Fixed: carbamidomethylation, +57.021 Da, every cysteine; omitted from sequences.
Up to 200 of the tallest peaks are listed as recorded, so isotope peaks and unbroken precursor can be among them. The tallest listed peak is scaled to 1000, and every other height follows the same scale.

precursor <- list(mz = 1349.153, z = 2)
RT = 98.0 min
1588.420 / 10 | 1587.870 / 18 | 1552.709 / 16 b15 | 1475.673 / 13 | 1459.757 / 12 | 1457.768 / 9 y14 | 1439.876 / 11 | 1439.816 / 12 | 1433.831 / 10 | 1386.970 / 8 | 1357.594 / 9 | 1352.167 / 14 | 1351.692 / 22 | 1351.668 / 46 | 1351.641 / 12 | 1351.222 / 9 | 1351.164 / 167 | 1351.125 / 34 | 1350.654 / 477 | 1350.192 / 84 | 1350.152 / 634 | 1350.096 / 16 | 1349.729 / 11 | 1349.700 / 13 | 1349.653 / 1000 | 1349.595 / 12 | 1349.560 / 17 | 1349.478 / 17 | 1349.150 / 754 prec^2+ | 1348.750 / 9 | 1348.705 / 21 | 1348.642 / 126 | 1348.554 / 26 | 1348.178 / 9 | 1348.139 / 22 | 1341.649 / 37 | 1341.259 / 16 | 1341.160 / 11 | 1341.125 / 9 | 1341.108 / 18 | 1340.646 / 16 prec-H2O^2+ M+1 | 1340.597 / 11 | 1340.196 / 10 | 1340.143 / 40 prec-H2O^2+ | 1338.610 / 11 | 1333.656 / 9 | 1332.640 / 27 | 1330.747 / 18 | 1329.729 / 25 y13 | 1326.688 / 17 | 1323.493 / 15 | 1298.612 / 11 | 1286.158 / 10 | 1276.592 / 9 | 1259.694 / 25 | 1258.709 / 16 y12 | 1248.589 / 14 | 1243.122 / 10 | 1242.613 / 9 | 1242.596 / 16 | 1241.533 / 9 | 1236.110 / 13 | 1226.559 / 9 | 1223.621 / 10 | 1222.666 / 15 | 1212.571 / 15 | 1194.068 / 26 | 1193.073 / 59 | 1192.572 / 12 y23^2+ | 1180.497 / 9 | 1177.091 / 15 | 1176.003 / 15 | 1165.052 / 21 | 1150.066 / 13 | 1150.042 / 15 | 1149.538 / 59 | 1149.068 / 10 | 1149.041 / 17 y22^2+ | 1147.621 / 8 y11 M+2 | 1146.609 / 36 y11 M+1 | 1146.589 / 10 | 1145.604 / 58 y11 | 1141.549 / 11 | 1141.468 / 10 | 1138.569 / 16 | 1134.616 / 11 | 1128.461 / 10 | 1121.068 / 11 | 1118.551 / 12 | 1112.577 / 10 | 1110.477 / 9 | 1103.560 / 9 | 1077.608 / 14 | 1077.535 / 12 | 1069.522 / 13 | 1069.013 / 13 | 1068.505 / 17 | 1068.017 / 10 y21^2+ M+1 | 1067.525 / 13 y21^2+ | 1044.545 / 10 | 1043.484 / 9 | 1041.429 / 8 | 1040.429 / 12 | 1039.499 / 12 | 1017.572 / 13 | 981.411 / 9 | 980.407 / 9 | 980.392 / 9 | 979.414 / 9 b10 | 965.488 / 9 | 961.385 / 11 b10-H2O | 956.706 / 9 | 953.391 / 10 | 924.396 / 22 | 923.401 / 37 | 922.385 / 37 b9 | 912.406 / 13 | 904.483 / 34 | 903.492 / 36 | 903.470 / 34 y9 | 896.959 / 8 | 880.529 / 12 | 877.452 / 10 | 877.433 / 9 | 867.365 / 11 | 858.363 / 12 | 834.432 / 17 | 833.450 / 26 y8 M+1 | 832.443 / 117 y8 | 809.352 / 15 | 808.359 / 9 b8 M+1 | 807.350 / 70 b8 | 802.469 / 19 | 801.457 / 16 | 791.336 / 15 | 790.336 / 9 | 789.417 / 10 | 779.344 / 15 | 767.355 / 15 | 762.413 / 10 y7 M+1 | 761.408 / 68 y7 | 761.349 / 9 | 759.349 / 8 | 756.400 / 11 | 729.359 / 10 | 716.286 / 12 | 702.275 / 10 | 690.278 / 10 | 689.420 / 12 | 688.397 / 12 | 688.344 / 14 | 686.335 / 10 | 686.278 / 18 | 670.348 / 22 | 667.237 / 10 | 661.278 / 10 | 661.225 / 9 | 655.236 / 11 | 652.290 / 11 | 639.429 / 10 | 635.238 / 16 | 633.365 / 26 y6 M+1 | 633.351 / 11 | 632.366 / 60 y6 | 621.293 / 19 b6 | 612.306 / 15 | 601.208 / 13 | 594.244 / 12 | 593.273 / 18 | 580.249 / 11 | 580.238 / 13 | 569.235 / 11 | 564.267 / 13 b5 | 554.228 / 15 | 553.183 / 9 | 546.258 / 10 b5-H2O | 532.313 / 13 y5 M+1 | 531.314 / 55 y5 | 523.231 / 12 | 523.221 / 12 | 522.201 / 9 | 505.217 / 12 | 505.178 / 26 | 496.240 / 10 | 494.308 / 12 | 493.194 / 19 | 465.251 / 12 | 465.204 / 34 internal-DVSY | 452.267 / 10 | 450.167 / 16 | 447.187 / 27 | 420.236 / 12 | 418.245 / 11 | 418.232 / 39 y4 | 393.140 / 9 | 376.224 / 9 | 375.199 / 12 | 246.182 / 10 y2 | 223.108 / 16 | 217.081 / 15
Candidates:
#1 VDVSYGGEDGFNQAIELAAETLGDVK	0.99
PTMs: none; Intensity explained: 26%; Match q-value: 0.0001

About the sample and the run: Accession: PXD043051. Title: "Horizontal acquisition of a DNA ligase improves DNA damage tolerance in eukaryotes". Biological source: Adineta vaga. Sample conditions: material: whole animal soluble protein extract. Peptides were generated by digestion with trypsin. Instrument for these spectra: timsTOF Pro.